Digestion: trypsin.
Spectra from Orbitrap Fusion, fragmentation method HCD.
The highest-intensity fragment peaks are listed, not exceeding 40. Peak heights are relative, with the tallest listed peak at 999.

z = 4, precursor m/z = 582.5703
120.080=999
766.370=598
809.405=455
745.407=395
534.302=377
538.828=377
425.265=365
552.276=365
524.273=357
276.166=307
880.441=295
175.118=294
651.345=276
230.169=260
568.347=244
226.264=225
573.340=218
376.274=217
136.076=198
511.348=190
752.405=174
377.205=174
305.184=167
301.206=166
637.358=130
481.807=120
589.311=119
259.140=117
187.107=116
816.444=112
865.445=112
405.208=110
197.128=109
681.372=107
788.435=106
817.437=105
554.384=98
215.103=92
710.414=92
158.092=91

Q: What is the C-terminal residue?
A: Arginine [R].

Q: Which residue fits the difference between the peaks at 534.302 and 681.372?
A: Gap of 147.070 observed, consistent with residue mass 147.068 for phenylalanine (F).

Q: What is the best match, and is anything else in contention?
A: {"[TMT6plex]-K[TMT6plex]FDLNSPWEAFPVYR": 0.99}

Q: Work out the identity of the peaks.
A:
120.080  F immonium
534.302  y4
538.828  b5++
425.265  b3++
175.118  y1
230.169  cleaved tag
573.340  b6-H2O++
136.076  Y immonium
752.405  y6
481.807  b4++
259.140  y4-NH3++
681.372  y5
788.435  b9++
158.092  y1-NH3